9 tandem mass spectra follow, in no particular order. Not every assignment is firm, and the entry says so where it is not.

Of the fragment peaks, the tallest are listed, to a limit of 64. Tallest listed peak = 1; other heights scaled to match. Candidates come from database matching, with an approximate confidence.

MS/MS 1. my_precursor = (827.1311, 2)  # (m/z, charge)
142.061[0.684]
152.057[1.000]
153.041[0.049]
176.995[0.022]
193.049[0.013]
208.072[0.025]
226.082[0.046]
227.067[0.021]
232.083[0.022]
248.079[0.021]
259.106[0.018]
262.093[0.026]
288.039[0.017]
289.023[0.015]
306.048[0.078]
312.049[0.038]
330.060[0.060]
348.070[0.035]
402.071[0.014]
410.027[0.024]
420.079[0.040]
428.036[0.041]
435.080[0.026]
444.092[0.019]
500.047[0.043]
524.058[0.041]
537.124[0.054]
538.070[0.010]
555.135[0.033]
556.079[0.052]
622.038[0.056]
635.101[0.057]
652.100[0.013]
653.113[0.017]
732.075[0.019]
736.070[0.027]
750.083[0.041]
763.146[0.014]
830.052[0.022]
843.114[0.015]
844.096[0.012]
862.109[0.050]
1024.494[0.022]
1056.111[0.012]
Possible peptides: no peptide assigned

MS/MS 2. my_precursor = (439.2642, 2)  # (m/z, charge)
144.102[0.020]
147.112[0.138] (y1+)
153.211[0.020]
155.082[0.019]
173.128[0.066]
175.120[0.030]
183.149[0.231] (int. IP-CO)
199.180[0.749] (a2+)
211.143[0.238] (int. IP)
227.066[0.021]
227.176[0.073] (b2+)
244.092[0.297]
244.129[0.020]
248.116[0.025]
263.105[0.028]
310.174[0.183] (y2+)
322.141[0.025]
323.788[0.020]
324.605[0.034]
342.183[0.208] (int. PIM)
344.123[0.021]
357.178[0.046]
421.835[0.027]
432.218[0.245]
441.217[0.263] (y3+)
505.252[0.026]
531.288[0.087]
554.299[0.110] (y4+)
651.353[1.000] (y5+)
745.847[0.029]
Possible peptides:
1) LIPIMYK	high

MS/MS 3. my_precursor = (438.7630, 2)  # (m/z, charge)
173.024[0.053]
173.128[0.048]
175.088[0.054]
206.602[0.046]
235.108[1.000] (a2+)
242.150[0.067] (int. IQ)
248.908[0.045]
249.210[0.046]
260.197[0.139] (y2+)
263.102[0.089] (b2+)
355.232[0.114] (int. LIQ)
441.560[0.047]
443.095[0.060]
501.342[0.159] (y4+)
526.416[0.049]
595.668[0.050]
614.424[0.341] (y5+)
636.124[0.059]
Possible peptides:
1) DFLIQIK	low

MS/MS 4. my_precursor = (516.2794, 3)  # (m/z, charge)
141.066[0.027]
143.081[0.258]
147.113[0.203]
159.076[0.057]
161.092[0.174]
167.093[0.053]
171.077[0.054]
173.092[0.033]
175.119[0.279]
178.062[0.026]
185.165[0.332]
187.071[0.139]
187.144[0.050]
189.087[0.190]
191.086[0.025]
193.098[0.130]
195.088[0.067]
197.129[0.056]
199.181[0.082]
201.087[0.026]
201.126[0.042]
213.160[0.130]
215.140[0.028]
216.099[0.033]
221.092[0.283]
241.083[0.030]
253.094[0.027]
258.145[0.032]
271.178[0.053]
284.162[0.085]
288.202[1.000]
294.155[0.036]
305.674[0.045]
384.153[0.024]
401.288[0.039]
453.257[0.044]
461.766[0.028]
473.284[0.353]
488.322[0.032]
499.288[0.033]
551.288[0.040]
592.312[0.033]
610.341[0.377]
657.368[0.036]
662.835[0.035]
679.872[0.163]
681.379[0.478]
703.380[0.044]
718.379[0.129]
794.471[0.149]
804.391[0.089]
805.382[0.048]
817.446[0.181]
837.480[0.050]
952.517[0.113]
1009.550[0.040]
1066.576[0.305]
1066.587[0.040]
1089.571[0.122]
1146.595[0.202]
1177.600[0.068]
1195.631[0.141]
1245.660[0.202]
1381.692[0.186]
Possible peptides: no confident match

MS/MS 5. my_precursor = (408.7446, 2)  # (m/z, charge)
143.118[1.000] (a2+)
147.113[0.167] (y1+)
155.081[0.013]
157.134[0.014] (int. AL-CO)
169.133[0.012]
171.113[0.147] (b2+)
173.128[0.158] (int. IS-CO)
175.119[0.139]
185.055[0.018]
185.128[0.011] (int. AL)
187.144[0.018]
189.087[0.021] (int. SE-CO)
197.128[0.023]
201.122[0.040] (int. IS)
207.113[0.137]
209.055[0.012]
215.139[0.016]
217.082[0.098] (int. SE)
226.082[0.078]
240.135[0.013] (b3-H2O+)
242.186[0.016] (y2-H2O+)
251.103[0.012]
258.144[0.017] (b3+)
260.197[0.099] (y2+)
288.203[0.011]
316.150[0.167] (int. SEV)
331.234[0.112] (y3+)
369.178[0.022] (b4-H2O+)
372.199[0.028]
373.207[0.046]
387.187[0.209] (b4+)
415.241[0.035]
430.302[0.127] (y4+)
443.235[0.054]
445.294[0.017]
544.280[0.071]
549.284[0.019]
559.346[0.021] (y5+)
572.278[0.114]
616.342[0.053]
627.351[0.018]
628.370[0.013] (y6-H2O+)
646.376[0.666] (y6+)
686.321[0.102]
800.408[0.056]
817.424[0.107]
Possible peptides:
1) GISEVALK	high

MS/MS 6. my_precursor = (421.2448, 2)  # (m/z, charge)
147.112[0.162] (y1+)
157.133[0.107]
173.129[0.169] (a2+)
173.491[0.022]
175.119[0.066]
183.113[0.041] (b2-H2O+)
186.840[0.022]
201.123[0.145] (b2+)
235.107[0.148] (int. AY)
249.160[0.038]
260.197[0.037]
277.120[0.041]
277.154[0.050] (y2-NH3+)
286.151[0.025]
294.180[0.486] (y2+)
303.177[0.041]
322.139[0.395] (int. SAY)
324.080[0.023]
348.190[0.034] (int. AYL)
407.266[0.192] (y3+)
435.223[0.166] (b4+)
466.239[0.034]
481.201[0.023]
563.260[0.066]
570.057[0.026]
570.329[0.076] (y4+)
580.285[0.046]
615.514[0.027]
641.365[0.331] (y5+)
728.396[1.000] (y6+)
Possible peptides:
1) ISAYLFK	high

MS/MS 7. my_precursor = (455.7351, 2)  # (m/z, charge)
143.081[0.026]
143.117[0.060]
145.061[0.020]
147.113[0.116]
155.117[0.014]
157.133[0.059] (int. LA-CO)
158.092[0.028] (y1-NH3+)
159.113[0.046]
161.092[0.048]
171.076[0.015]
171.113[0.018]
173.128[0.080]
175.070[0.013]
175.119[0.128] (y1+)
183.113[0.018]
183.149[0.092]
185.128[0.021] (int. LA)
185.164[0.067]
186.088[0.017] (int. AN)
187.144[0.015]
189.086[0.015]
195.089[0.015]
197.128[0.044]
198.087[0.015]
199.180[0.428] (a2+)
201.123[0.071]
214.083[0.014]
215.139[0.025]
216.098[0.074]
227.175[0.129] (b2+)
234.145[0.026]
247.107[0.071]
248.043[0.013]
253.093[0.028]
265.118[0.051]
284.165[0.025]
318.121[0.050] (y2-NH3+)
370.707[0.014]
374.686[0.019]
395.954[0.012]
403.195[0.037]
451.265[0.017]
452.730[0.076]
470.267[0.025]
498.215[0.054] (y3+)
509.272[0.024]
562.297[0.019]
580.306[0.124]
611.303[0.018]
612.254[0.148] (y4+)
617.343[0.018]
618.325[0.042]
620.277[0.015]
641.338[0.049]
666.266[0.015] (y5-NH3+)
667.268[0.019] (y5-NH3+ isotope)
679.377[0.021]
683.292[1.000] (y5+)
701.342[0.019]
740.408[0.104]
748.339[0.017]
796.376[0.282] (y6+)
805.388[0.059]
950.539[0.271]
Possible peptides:
1) ILANYC(cam)R with an M+1 precursor	high

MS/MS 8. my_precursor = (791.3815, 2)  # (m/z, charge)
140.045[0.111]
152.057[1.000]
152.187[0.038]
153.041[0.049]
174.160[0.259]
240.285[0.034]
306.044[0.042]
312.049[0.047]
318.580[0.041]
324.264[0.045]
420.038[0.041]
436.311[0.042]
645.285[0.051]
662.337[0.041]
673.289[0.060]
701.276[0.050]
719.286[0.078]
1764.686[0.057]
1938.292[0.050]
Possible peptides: unknown

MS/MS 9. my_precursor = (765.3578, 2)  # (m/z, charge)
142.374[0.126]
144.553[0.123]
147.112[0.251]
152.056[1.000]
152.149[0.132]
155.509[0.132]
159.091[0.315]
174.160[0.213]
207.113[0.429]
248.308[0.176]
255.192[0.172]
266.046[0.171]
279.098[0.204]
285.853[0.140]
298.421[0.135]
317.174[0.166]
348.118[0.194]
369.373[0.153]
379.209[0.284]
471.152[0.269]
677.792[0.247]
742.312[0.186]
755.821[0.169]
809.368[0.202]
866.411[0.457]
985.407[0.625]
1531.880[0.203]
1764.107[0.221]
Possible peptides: none found

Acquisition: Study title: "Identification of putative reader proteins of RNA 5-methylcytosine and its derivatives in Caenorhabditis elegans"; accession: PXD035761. Source organism: Caenorhabditis elegans. Proteolysis was carried out with trypsin. Mass spectrometer: Q Exactive. Charge deconvolution was applied to those fragments whose charge was readable.